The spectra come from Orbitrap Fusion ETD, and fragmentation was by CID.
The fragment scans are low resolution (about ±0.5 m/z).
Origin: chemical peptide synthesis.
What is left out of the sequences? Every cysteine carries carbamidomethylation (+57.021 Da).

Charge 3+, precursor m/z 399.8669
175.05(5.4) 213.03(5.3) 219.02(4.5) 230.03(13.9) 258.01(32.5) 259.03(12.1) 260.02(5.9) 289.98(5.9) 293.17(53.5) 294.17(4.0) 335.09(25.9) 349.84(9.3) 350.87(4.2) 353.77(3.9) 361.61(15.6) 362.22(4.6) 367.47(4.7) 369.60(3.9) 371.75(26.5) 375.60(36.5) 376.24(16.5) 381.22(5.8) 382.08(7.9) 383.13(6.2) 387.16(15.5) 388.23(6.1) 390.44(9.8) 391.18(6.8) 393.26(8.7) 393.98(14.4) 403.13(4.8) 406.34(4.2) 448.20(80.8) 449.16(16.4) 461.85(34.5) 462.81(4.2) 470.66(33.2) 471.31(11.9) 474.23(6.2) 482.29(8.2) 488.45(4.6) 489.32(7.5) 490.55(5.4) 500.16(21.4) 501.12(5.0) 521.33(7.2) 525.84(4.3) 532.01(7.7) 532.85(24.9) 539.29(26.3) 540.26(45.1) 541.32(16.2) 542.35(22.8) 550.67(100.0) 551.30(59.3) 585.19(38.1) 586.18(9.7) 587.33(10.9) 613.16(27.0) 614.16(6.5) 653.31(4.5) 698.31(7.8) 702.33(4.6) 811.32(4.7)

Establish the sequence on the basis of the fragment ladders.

From precursor m/z 399.8669 and charge 3+, the neutral mass comes to 1196.579 Da.

The y ions, taken from the C-terminus, build up from water plus a proton (19.018):
y1 175.05: +156.03 = R
y2 335.09: +160.04 = C(+57.02)
y3 448.20: +113.11 = L/I
y4 585.19: +136.99 = H
y5 698.31: +113.12 = L/I
y6 811.32: +113.01 = L/I
Remaining mass between the last y ion and MH+: 386.27 = residues left unassigned

b series from the N-terminal end, starting value H+ (1.007):
b2 258.01: +257.00 = a gap that may be A + W, or C(+57.02) + P, or E + K/Q, or R + T (this step gives no order)
b3 387.16: +129.15 = E
b4 500.16: +113.00 = L/I
b5 613.16: +113.00 = L/I

These singly charged ions give only part of the sequence: <257.00>ELLHLCR. Each L may be isoleucine.

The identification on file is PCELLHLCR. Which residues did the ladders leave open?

The gap of 257.00 is PC(cam), calculated 257.083.
The whole peptide comes to 1196.579 Da, against 1196.579 measured.

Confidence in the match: high, 99%
Fragment annotation:
175.05,y(1)+
230.03,a(2)+
258.01,b(2)+
293.17,y(4)++
335.09,y(2)+
349.84,y(5)++
375.60,b(6)++
387.16,b(3)+
393.98,p-H2O+++
406.34,y(6)++
448.20,y(3)+
449.16,y(3)+ isotope
470.66,y(7)++
500.16,b(4)+
501.12,b(4)+ isotope
550.67,y(8)++
585.19,y(4)+
586.18,y(4)+ isotope
613.16,b(5)+
614.16,b(5)+ isotope
698.31,y(5)+
811.32,y(6)+